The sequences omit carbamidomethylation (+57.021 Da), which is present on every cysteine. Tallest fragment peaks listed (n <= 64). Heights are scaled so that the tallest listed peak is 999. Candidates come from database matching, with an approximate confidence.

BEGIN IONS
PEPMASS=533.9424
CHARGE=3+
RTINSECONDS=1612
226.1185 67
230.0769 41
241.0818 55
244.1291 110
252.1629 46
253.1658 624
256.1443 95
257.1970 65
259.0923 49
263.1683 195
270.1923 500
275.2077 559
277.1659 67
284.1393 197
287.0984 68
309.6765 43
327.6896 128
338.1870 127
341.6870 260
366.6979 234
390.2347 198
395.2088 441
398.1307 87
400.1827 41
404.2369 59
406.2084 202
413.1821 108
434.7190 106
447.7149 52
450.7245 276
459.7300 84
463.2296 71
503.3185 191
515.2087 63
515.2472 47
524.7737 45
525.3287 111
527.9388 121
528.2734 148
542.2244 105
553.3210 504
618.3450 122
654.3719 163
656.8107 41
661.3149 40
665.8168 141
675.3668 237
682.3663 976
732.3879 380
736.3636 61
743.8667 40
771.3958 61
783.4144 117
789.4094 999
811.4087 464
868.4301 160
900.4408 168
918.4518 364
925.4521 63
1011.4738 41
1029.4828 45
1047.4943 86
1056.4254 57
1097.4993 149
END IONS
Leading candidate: LRPWEEGGGDIDKK
Reliability: 99%
PTMs: none | Mass error: +0.1 ppm | Cleavages seen: 11 of 13 | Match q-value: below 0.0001 | From protein: Endoplasmic reticulum-Golgi intermediate compartment protein (CTHT_0054620, G0SBS5) | Order not shown by the fragments: P3-W4
Peak assignments:
230.0769 → int(GGD)
241.0818 → int(EE-H2O)
244.1291 → int(DK)
252.1629 → y4++
253.1658 → b2-NH3
256.1443 → int(PW-CO)
257.1970 → y2-H2O
259.0923 → int(EE)
270.1923 → b2
275.2077 → y2
277.1659 → b4++
284.1393 → int(PW)
287.0984 → int(GGGD)
309.6765 → y5++
338.1870 → y6++
341.6870 → b5++
366.6979 → y7++
390.2347 → y3
395.2088 → y8++
406.2084 → b6++
413.1821 → int(PWE)
434.7190 → b7++
450.7245 → y9-H2O++
459.7300 → y9++
463.2296 → b8++
503.3185 → y4
515.2472 → y10-H2O++
525.3287 → a4
527.9388 → parent-H2O+++
528.2734 → parent-H2O+++ isotope
542.2244 → int(PWEE)
553.3210 → b4
618.3450 → y5
654.3719 → a5
656.8107 → y12-H2O++
665.8168 → y12++
675.3668 → y6
682.3663 → b5
732.3879 → y7
743.8667 → y13++
771.3958 → y8-H2O
783.4144 → a6
789.4094 → y8
811.4087 → b6
868.4301 → b7
900.4408 → y9-H2O
918.4518 → y9
925.4521 → b8
1029.4828 → y10-H2O
1047.4943 → y10
1097.4993 → b10

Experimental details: The sample comes from Thermochaetoides thermophila. Conditions of this sample: material: purified mitochondrial complex I. The proteins were cleaved with trypsin. Mass spectrometer Orbitrap Fusion Lumos, fragmentation HCD.